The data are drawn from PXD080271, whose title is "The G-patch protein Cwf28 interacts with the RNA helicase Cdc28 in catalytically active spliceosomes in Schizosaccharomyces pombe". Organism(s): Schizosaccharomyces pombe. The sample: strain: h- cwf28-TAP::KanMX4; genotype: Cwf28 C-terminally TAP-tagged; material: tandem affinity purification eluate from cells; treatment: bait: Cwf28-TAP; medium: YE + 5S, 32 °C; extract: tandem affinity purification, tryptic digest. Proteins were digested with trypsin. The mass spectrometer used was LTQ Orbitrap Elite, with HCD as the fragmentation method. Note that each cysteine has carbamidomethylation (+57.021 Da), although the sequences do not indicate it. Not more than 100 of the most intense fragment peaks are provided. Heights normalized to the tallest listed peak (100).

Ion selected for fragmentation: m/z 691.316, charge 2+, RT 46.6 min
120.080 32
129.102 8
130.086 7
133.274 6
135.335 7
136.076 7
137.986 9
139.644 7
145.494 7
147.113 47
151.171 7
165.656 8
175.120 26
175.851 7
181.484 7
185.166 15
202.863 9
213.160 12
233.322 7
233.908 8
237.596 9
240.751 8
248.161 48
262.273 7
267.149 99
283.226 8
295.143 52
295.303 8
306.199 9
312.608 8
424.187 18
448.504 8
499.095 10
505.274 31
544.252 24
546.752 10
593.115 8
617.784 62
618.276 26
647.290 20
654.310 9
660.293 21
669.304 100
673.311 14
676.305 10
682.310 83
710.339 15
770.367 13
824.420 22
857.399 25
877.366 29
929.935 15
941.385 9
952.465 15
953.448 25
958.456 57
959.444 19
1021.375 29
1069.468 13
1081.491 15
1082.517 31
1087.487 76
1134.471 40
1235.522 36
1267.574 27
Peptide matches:
#1 FFETSSGNELTK with a sodium ion in place of a proton (+21.982 Da) (unlocalised) (90%)
Source protein: Pre-mRNA-processing factor 19 (prp19, O14011)
Residues: 359-370
Protein's organism: Schizosaccharomyces pombe
Neutral mass: 1380.617 Da
Matched peaks:
120.08: Imm-F
129.10: y(1)-H2O
130.09: y(1)-NH3
147.11: y(1)
248.16: y(2)
267.15: a(2)
295.14: b(2)
424.19: b(3)
544.25: y(10)++
617.78: y(11)++
682.31: p-H2O++
770.37: y(7)
857.40: y(8)
958.46: y(9)
1069.47: y(10)-H2O
1087.49: y(10)
1134.47: b(10)
1235.52: b(11)